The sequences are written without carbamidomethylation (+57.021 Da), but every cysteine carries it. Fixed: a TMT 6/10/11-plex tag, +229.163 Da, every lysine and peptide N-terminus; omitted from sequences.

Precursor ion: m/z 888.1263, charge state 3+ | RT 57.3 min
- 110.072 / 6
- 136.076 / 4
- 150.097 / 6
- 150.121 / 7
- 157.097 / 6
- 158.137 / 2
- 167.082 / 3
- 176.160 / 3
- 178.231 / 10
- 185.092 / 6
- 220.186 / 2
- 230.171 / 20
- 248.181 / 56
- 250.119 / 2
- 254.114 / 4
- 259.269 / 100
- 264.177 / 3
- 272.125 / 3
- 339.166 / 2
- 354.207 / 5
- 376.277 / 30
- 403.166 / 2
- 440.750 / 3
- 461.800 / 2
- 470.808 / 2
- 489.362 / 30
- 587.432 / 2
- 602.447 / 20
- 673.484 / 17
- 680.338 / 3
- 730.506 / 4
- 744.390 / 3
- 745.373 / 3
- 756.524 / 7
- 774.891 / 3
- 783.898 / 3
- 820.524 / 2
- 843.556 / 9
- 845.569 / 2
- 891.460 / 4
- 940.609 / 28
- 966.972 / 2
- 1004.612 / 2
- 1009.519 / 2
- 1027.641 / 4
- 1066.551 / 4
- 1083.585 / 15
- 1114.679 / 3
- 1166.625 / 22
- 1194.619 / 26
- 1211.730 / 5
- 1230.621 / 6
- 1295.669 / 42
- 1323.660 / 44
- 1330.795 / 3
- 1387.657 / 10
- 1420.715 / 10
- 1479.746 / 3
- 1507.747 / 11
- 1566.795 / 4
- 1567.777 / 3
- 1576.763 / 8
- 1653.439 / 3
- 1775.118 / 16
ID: M[+15.9949]REYFTGQEPSSPSM[+15.9949]ALLK, probability 90%
Modified residues: oxidation on M1 and oxidation on M15
Molecular formula: C111[13C]8H190N26[15N]2O36S2
Theoretical neutral mass: 2661.3548 Da
Mass error: +0.9 ppm
Share of listed intensity explained: 42%
Source protein: Bacilliredoxin BrxA (brxA, P54170)
Fragment matches: 136.076 (immonium Y) | 230.171 (intact tag) | 376.277 (y1) | 489.362 (y2) | 602.447 (y3) | 673.484 (y4) | 756.524 (y5-CH4SO) | 820.524 (y5) | 843.556 (y6-CH4SO) | 940.609 (y7-CH4SO) | 1004.612 (y7) | 1027.641 (y8-CH4SO) | 1066.551 (b7-CH4SO) | 1114.679 (y9-CH4SO) | 1194.619 (b8-CH4SO) | 1211.730 (y10-CH4SO) | 1323.660 (b9-CH4SO) | 1387.657 (b9) | 1420.715 (b10-CH4SO) | 1507.747 (b11-CH4SO)

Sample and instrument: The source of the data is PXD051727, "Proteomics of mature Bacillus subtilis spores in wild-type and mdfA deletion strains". Sample organism: Bacillus subtilis PY79. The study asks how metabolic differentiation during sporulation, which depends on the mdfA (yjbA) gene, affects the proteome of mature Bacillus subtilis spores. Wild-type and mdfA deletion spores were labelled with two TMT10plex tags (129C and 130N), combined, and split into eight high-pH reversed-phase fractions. Recorded for this sample: strain: PY79; material: mature spores; extract: high pH reversed-phase peptide fraction; fraction: 6. Cleaved with trypsin. The peptides were measured on Orbitrap Fusion.